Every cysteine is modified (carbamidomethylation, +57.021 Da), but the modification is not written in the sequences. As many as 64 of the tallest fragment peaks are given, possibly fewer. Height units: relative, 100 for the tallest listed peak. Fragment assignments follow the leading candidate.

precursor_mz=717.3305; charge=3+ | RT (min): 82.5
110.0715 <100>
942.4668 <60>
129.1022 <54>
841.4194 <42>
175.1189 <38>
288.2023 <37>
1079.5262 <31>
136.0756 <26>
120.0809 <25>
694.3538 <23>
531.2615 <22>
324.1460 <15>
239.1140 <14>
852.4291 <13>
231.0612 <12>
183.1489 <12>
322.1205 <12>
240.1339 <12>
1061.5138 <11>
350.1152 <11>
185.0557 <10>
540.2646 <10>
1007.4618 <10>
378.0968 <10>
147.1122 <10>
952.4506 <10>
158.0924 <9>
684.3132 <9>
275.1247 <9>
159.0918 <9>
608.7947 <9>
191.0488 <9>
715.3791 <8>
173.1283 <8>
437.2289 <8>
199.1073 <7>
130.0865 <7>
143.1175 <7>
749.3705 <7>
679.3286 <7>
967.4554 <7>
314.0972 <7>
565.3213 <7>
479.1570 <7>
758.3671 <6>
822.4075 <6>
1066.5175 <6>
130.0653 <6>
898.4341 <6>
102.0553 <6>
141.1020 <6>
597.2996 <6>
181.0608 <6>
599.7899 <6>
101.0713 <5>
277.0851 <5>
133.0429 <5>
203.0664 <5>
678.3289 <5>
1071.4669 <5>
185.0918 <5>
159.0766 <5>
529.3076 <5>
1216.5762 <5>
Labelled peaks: y1 175.1189 | y2 288.2023 | y5 694.3538 | y6 841.4194 | y7 942.4668 | y8 1079.5262 | y8 2+ 540.2646 | y9 1216.5762 | y9 2+ 608.7947 | b2 231.0612 | b3 378.0968 | b8 1071.4669 | y1-NH3 158.0924 | y8-H2O 1061.5138 | y8-H2O 2+ 531.2615 | y9-H2O 2+ 599.7899 | y11-H2O 2+ 749.3705 | b3-CH4SO 314.0972 | b8-CH4SO 1007.4618 | a2 203.0664 | internal-HT 239.1140 | internal-HH 275.1247 | internal-M(+15.99)E 277.0851 | internal-WH 324.1460 | internal-IWH 437.2289 | internal-KIWH 565.3213 | Imm-E 102.0553 | Imm-H 110.0715 | Imm-F 120.0809 | Imm-Y 136.0756 | Imm-W 159.0918
Best candidate: DDM(+15.99)EKIWHHTFYNELR
How sure: secure, 99%
PTMs: oxidation on M3
Monoisotopic mass: 2148.9687 Da
Explained intensity: 66%
Backbone bonds with an ion: 9 of 15
Observed mass: 2148.970 Da
Order not fixed by the main ion series: E4-W7, Y12-E14

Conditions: The biological material was derived from Homo sapiens. Sample conditions: material: primary fibroblasts; treatment: untreated control; extract: nuclear protein fraction; method: LC-MS/MS Q Exactive, data-dependent, label-free. Note that fragmentation was by HCD.